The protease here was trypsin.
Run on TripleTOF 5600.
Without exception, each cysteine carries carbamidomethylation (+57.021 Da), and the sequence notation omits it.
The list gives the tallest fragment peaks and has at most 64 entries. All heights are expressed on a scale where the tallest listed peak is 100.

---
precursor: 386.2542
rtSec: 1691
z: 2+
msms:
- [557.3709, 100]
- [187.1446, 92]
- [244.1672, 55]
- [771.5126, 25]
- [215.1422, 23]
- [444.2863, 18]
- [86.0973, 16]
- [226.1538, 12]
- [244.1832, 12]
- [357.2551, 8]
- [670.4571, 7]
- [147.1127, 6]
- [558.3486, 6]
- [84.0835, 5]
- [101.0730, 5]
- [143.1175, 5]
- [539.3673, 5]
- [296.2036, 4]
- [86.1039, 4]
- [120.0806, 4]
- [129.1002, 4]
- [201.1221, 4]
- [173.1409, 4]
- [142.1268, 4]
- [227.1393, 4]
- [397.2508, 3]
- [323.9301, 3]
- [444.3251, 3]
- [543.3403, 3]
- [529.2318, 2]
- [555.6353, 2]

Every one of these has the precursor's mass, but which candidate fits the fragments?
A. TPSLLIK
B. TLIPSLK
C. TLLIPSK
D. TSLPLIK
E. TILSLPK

It's E: TILSLPK. Matching the b and y ions to the spectrum gives 2 for A, 5 for B, 5 for C, 2 for D and 7 for E.

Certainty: secure
Matched peaks: 147.1127 (y(1)), 244.1672 (y(2)), 357.2551 (y(3)), 444.2863 (y(4)), 557.3709 (y(5)), 670.4571 (y(6)), 215.1422 (b(2)), 227.1393 (y(2)-NH3), 539.3673 (y(5)-H2O), 397.2508 (b(4)-H2O), 187.1446 (a(2)), 86.0973 (imm. L/I)